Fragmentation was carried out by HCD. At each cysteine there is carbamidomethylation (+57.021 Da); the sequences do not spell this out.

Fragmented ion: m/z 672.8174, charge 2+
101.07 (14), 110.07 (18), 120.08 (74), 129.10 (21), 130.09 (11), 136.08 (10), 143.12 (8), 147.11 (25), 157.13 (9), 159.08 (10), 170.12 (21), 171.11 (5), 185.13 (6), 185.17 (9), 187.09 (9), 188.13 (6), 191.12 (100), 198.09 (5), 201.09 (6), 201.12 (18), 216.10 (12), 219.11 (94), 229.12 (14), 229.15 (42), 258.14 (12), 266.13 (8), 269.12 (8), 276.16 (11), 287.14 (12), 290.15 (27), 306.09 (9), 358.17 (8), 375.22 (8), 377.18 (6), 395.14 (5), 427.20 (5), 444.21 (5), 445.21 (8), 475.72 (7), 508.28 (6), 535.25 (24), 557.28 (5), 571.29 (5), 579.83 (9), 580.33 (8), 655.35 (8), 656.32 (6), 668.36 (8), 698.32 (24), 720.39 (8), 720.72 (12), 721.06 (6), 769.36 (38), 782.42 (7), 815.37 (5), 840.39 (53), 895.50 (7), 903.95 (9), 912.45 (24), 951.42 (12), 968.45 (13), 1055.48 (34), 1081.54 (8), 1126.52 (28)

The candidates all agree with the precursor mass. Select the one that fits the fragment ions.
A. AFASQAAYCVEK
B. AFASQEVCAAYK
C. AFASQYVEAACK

Option: A; peptide: AFASQAAYCVEK.

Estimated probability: 99%
Marked peaks:
- y(1), 147.11
- y(2), 276.16
- y(3), 375.22
- y(4), 535.25
- y(5), 698.32
- y(6), 769.36
- y(7), 840.39
- y(8), 968.45
- y(9), 1055.48
- y(10), 1126.52
- b(2), 219.11
- b(3), 290.15
- b(4), 377.18
- y(1)-H2O, 129.10
- y(1)-NH3, 130.09
- y(2)-H2O, 258.14
- y(8)-NH3, 951.42
- y(8)-H2O^2, 475.72
- a(2), 191.12
- internal-AS, 159.08
- internal-SQ-H2O, 198.09
- internal-VE-CO, 201.12
- internal-SQ, 216.10
- internal-VE, 229.12
- internal-ASQ-H2O, 269.12
- internal-ASQ, 287.14
- internal-ASQA, 358.17
- internal-AYC, 395.14
- immonium Q, 101.07
- immonium F, 120.08
- immonium Y, 136.08